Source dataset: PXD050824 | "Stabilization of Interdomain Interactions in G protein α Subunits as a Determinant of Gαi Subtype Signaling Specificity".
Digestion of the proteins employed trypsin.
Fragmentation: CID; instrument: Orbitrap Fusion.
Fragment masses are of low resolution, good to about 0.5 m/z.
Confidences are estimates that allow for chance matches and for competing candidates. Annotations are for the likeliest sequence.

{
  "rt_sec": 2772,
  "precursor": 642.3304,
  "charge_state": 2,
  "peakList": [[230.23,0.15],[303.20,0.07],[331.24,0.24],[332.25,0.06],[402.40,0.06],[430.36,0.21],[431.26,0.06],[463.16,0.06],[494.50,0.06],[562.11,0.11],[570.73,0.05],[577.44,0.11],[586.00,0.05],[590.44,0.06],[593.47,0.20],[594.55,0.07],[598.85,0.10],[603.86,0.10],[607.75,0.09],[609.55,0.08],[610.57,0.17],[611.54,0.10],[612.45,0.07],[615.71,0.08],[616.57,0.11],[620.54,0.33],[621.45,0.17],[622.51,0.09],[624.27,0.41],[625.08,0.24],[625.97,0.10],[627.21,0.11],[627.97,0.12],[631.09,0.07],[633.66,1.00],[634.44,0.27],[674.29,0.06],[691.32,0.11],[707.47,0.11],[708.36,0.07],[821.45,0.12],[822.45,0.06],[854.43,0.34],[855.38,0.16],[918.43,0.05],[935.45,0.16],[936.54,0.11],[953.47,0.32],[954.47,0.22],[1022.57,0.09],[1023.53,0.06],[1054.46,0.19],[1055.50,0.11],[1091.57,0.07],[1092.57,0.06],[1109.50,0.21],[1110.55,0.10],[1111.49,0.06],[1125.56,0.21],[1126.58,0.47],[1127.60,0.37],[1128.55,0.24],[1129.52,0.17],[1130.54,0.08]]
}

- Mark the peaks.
  y4+ = 463.16; y5+ = 577.44; y6+ = 691.32; y7+ = 854.43; y8+ = 953.47; b1+ = 331.24; b2+ = 430.36; b3+ = 593.47; b4+ = 707.47; b5+ = 821.45; b6+ = 935.45; b7+ = 1022.57; b8+ = 1109.50; y6-NH3+ = 674.29; b6-NH3+ = 918.43; b8-H2O+ = 1091.57; a1+ = 303.20; a2+ = 402.40; precursor-H2O++ = 633.66; b2+ isotope = 431.26; b3+ isotope = 594.55; b5+ isotope = 822.45; y7+ isotope = 855.38; b6+ isotope = 936.54; y8+ isotope = 954.47; b7+ isotope = 1023.53; b8+ isotope = 1110.55

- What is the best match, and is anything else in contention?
  [TMT6plex]-TVYNNNSSR (99%)